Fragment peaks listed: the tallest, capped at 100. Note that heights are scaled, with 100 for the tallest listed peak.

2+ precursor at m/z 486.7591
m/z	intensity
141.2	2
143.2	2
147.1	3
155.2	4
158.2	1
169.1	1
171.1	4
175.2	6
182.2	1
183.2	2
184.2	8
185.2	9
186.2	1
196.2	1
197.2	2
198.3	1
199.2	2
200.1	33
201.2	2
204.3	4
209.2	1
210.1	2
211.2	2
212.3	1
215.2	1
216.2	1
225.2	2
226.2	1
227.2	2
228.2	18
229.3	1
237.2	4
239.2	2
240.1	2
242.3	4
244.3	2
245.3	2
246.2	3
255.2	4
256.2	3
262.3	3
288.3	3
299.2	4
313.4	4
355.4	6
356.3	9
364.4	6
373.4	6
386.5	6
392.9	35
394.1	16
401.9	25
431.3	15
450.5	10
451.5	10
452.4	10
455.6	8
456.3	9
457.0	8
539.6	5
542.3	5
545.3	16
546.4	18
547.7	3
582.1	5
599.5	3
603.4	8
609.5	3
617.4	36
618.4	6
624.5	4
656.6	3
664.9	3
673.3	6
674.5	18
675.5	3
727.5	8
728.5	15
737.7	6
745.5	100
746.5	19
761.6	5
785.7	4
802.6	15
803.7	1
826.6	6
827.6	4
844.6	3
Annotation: 147.1 y1, 246.2 y2, 431.3 y4, 546.4 y5, 617.4 y6, 745.5 y7, 844.6 y8, 228.2 b2, 356.3 b3, 542.3 b5, 728.5 y7-17, 200.1 a2, 618.4 y6 isotope, 746.5 y7 isotope
Shortlist:
#1 [Carbamidomethyl]-AVQADGQVK (0.60)
#2 AVQAD[Carbamidomethyl]GQVK (0.05)
#3 something unlisted (0.35)

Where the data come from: The sample comes from Homo sapiens. Recorded for this sample: strain: MDA-MB-231; material: cells; extract: avidin pulldown of biotinylated proteins. Cleavage enzyme: trypsin. Spectra were acquired on LTQ Orbitrap Velos. Fragment tolerance: 0.5 m/z.